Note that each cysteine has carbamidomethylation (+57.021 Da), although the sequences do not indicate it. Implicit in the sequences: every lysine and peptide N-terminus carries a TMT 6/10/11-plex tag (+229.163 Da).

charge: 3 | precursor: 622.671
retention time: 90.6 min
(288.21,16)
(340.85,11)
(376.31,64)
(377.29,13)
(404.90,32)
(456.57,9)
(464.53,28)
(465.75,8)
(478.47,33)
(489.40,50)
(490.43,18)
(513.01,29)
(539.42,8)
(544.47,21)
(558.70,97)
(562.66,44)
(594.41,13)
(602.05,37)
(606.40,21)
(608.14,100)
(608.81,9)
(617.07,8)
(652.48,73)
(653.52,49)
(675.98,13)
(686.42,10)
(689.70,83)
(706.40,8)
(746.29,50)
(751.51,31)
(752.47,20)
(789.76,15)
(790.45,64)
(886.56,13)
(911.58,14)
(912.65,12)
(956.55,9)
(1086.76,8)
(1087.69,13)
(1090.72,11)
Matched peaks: 340.85 b4^2 | 376.31 y1 | 377.29 y1 isotope | 404.90 b6^2 | 456.57 y5^2 | 478.47 b7^2 | 489.40 y2 | 490.43 y2 isotope | 558.70 y7^2 or b8^2 | 608.14 b9^2 | 617.07 precursor-H2O^3 | 652.48 y3 | 689.70 b10^2 | 746.29 b11^2 | 751.51 y4 | 790.45 b6-H2O | 911.58 y5
Sequence: SPHEAGFCVYLK (prob. 0.99)
PTMs: only the fixed ones
Theoretical neutral mass: 1864.9911 Da
Intensity explained: 64%
Species: Homo sapiens
Neutral mass: 1864.991 Da
Stretches of unproven order: S1-E4, A5-G6

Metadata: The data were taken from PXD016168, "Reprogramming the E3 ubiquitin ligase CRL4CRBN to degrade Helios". Sample from Homo sapiens. Sample conditions: run type: fraction series; strain: Jurkat; material: cells; health: T-cell acute lymphoblastic leukemia cell line; time: 4 hours; tmt channels: vehicle (DMSO) x3, ALV1 1 µM, ALV2 1 µM; fraction: 23. Protease for the digest: trypsin. Acquisition details: instrument Orbitrap Fusion Lumos, fragmentation CID. Low-resolution MS/MS; allow 0.5 m/z on fragment masses.